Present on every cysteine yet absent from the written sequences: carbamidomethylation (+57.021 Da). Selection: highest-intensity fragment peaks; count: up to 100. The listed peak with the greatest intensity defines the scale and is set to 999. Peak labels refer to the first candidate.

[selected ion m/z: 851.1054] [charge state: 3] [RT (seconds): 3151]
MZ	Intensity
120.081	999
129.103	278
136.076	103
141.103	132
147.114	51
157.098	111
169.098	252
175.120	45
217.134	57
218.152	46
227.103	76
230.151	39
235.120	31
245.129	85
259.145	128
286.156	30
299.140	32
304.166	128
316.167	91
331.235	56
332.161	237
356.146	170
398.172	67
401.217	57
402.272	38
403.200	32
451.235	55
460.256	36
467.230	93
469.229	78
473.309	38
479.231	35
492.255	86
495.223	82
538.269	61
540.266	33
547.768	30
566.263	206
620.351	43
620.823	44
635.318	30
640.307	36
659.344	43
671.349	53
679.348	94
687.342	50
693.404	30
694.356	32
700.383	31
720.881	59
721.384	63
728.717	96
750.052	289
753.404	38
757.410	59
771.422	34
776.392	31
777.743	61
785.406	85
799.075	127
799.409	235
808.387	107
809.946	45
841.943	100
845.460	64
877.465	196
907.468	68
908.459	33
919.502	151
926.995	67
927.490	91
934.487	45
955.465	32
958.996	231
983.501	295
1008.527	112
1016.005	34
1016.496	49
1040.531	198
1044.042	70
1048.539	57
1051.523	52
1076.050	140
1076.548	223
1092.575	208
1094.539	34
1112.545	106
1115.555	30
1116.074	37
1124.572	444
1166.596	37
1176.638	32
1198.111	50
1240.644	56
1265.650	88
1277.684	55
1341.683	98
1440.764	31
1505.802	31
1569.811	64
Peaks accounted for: 120.08 = immonium F; 129.10 = a2; 136.08 = immonium Y; 141.10 = int. PA-CO; 147.11 = y1; 157.10 = b2; 169.10 = int. PA; 217.13 = int. FP-CO; 218.15 = y2; 227.10 = int. EP; 230.15 = int. TK; 245.13 = int. FP; 286.16 = b3-H2O; 304.17 = b3; 316.17 = int. FPA; 331.24 = y3; 332.16 = int. PAY; 356.15 = int. EPE; 398.17 = int. AYY; 401.22 = b4; 402.27 = y4; 403.20 = int. M[+15.9949]AAL; 460.26 = y9-CH4SO++; 473.31 = y5; 479.23 = int. FPAY; 492.26 = y9++; 495.22 = int. PAYY; 547.77 = y10-H2O++; 566.26 = int. PAYYA; 620.35 = y6; 620.82 = y11++; 635.32 = b6; 671.35 = y12++; 679.35 = int. PAYYAI; 693.40 = y7-CH4SO; 720.88 = y13++; 721.38 = y13++ isotope; 750.05 = y20+++; 753.40 = y14-CH4SO++; 757.41 = y7; 776.39 = b14-NH3++; 785.41 = y14++; 799.08 = y21+++; 799.41 = y21+++ isotope; 809.95 = y15-CH4SO++; 841.94 = y15++; 845.46 = y16-CH4SO++; 877.47 = y16++; 919.50 = y9-CH4SO; 927.00 = y17-CH4SO++; 927.49 = y17-CH4SO++ isotope; 959.00 = y17++; 983.50 = y9; 1008.53 = y18-CH4SO++; 1040.53 = y18++; 1044.04 = y19-CH4SO++; 1048.54 = y10-CH4SO; 1076.05 = y19++; 1076.55 = y19++ isotope; 1092.58 = y20-CH4SO++; 1094.54 = y10-H2O; 1112.55 = y10; 1115.56 = y20-H2O++; 1116.07 = y20-NH3++; 1124.57 = y20++; 1176.64 = y11-CH4SO; 1198.11 = y21++; 1240.64 = y11; 1277.68 = y12-CH4SO; 1341.68 = y12; 1440.76 = y13; 1505.80 = y14-CH4SO; 1569.81 = y14
First choice: GVFPAYYAIEVTKEPEHM[+15.9949]AALAK
Estimated confidence: 99%
Elemental formula: C118H179N27O34S; Mass error: +4.5 ppm; Backbone bonds with an ion: 20 of 22; From protein: C-Jun-amino-terminal kinase-interacting protein 1 (MAPK8IP1, Q9UQF2); Species: Homo sapiens; Measured neutral mass: 2550.294 Da

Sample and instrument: The sample was sourced from Homo sapiens. Digested with trypsin. The method of fragmentation was HCD.